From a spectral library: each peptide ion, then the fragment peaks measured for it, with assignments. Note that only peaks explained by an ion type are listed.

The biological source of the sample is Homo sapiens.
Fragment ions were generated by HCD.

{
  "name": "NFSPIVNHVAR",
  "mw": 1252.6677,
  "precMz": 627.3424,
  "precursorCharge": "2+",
  "peak_list": [[992.563, 0.33, "y(9)"], [905.532, 1.00, "y(8)"], [888.513, 0.02, "y(8)-NH3"], [808.474, 0.07, "y(7)"], [695.395, 0.26, "y(6)"], [618.824, 0.05, "precursor-NH3++"], [596.327, 0.21, "y(5)"], [496.786, 0.18, "y(9)++"], [487.778, 0.04, "y(9)-H2O++"], [482.283, 0.05, "y(4)"], [453.269, 0.16, "y(8)++"], [349.151, 0.19, "b(3)"], [345.224, 0.02, "y(3)"], [332.123, 0.05, "b(3)-NH3"], [331.139, 0.07, "b(3)-H2O"], [298.174, 0.04, "internal-SPI"], [280.165, 0.02, "internal-SPI-H2O"], [262.119, 0.79, "b(2)"], [246.156, 0.07, "y(2)"], [245.092, 0.23, "b(2)-NH3"], [234.124, 0.34, "a(2)"], [211.144, 0.03, "internal-PI"], [185.092, 0.02, "internal-SP"], [183.149, 0.06, "internal-PI-CO"], [175.119, 0.11, "y(1)"], [157.097, 0.02, "internal-SP-CO"], [120.081, 0.30, "imm. F"], [110.071, 0.02, "imm. H"]]
}
Chance of being right: 99%

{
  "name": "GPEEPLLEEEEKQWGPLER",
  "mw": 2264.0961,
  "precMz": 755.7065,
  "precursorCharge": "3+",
  "peak_list": [[1400.695, 0.12, "y(11)"], [1271.644, 0.09, "y(10)"], [1013.540, 0.22, "y(8)"], [982.994, 0.29, "y(16)-NH3++"], [982.497, 0.21, "y(16)-H2O++"], [926.975, 1.00, "y(15)++"], [918.466, 0.12, "y(15)-NH3++"], [885.450, 0.44, "y(7)"], [821.908, 0.23, "y(13)++"], [757.397, 0.81, "y(6)"], [571.317, 0.78, "y(5)"], [514.298, 0.39, "y(4)"], [453.271, 0.23, "internal-EPLL"], [413.166, 0.12, "b(4)"], [395.159, 0.08, "b(4)-H2O"], [385.174, 0.07, "a(4)"], [304.163, 0.07, "y(2)"], [284.123, 0.53, "b(3)"], [266.113, 0.11, "b(3)-H2O"], [259.092, 0.23, "internal-EE"], [256.129, 0.11, "a(3)"], [243.135, 0.12, "internal-LE"], [241.081, 0.28, "internal-EE-H2O"], [227.102, 0.29, "internal-PE"], [211.144, 0.31, "internal-PL"], [199.106, 0.06, "internal-PE-CO"], [183.150, 0.38, "internal-PL-CO"], [175.119, 0.48, "y(1)"], [155.081, 0.58, "b(2)"], [127.087, 0.58, "a(2)"]]
}
Chance of being right: 99%

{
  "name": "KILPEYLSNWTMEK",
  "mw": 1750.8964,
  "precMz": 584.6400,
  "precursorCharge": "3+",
  "peak_list": [[1008.500, 0.06, "y(8)"], [895.411, 0.66, "y(7)"], [878.389, 0.07, "y(7)-NH3"], [808.381, 0.25, "y(6)"], [744.441, 0.75, "b(6)"], [716.443, 0.14, "a(6)"], [694.329, 0.24, "y(5)"], [581.372, 0.45, "b(5)"], [508.253, 0.25, "y(4)"], [503.258, 0.14, "internal-LPEY"], [407.201, 0.24, "y(3)"], [390.171, 0.37, "y(3)-NH3"], [388.165, 0.07, "internal-SNW"], [355.277, 0.24, "b(3)"], [337.263, 0.06, "b(3)-H2O"], [327.281, 0.06, "a(3)"], [276.160, 0.17, "y(2)"], [258.148, 0.12, "y(2)-H2O"], [233.098, 0.04, "internal-TM"], [227.105, 0.27, "internal-PE"], [211.147, 0.04, "internal-LP"], [202.086, 0.05, "internal-SN"], [201.126, 0.16, "internal-LS"], [199.111, 0.06, "internal-PE-CO"], [173.131, 0.06, "internal-LS-CO"], [159.094, 0.23, "imm. W"], [147.115, 0.18, "y(1)"], [136.078, 1.00, "imm. Y"], [130.088, 0.12, "y(1)-NH3"], [130.067, 0.14, "y(2)-NH3++"], [129.104, 0.51, "y(1)-H2O"]]
}
Chance of being right: 90%

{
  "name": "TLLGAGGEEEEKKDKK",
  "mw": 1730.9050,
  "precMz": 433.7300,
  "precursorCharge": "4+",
  "peak_list": [[702.850, 0.62, "y(13)++"], [693.844, 0.13, "y(13)-H2O++"], [674.343, 0.16, "y(12)++"], [638.819, 0.50, "y(11)++"], [629.812, 0.21, "y(11)-H2O++"], [610.310, 0.12, "y(10)++"], [601.297, 0.08, "y(10)-H2O++"], [581.801, 0.03, "y(9)++"], [572.796, 0.09, "y(9)-H2O++"], [518.336, 0.03, "y(4)"], [517.281, 0.12, "y(8)++"], [508.273, 0.12, "y(8)-H2O++"], [456.277, 0.03, "b(5)"], [390.236, 0.04, "y(3)"], [385.245, 0.04, "b(4)"], [372.220, 0.04, "y(3)-H2O"], [275.207, 0.25, "y(2)"], [244.093, 0.03, "internal-GGE"], [215.138, 0.32, "b(2)"], [197.128, 0.03, "b(2)-H2O"], [187.144, 1.00, "a(2)"], [187.072, 0.03, "internal-GE"], [171.113, 0.19, "internal-LG"], [159.076, 0.03, "internal-GE-CO"], [147.112, 0.11, "y(1)"], [143.118, 0.10, "internal-LG-CO"], [130.086, 0.09, "y(1)-NH3"], [129.102, 0.32, "y(1)-H2O"], [129.065, 0.05, "internal-GA"], [115.050, 0.03, "internal-GG"]]
}
Chance of being right: 90%

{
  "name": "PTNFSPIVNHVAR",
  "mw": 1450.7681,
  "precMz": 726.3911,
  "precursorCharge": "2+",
  "peak_list": [[1253.669, 0.10, "y(11)"], [1139.623, 0.14, "y(10)"], [992.564, 0.57, "y(9)"], [905.534, 1.00, "y(8)"], [808.483, 0.04, "y(7)"], [695.394, 0.19, "y(6)"], [596.326, 0.30, "y(5)"], [547.250, 0.13, "b(5)"], [529.241, 0.04, "b(5)-H2O"], [519.255, 0.04, "a(5)"], [496.787, 0.04, "y(9)++"], [482.287, 0.15, "y(4)"], [460.218, 0.09, "b(4)"], [453.270, 0.05, "y(8)++"], [432.223, 0.10, "a(4)"], [345.223, 0.10, "y(3)"], [313.150, 0.19, "b(3)"], [295.141, 0.10, "b(3)-H2O"], [246.156, 0.12, "y(2)"], [199.108, 0.08, "b(2)"], [181.097, 0.08, "b(2)-H2O"], [175.119, 0.13, "y(1)"], [171.113, 0.04, "a(2)"], [120.081, 0.59, "imm. F"], [110.071, 0.05, "imm. H"]]
}
Chance of being right: 99%